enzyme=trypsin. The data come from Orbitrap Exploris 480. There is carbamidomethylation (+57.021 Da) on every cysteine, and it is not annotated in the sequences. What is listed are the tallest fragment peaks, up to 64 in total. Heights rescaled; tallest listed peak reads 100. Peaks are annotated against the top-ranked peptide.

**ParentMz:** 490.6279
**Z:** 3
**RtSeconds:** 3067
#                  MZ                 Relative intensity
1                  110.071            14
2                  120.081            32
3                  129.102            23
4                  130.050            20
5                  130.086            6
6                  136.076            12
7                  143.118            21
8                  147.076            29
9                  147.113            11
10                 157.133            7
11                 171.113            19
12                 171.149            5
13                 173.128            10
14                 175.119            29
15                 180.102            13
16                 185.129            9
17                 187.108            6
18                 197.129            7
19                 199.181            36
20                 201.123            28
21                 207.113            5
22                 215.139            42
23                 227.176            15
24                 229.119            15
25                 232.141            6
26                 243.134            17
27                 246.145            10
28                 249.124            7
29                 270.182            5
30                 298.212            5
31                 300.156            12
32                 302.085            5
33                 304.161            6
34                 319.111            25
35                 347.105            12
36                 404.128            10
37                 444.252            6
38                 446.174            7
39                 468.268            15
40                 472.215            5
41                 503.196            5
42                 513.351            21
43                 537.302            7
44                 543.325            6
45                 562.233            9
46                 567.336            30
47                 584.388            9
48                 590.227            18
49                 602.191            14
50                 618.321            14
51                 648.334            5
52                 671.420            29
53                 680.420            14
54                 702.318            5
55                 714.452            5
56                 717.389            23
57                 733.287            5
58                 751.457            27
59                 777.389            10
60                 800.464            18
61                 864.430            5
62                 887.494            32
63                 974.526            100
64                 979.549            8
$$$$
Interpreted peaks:
mz,ion
175.119,y1
513.351,y4
584.388,y5
671.420,y6
800.464,y7
887.494,y8
444.252,y8 2+
974.526,y9
537.302,y10 2+
227.176,b2
298.212,b3
199.181,a2
270.182,internal AVV
Match: IIAVVSSESAPIKR
Estimated probability: 99%
Other possibilities: none
Calculated mass: 1468.8613 Da | Precursor mass error: +0.4 ppm | Explained intensity: 32% | Backbone bonds with an ion: 10 of 13